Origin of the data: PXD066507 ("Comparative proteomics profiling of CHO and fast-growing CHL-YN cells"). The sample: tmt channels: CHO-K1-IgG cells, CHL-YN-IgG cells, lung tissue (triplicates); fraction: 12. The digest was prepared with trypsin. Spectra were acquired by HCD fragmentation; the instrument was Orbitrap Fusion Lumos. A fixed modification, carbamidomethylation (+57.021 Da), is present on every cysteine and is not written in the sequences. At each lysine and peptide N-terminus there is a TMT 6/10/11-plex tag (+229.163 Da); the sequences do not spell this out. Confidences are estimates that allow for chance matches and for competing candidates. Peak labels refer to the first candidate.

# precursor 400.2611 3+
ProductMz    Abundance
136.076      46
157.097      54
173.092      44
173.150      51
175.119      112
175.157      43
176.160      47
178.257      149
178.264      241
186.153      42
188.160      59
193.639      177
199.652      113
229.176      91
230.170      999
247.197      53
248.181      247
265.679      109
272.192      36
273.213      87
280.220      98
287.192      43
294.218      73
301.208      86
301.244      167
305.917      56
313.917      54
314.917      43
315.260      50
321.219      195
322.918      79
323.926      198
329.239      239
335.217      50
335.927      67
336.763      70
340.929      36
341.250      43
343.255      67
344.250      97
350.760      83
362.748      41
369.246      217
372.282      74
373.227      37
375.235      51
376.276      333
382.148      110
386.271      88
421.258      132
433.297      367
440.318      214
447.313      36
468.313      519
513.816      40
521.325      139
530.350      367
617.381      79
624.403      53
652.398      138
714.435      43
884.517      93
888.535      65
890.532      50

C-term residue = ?
Residue: lysine (K).

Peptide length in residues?
Length: 7 residues.

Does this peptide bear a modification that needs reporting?
No, none.

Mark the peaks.
b1^2+	193.639
whole tag	230.170
y3^2+	265.679
b4^2+	335.217
y1	376.276
b1	386.271
y2	433.297
b2-17	468.313
y3	530.350
y4	617.381
b4-17	652.398
y5	714.435

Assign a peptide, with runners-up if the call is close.
RVPSPGK, very strong, 99%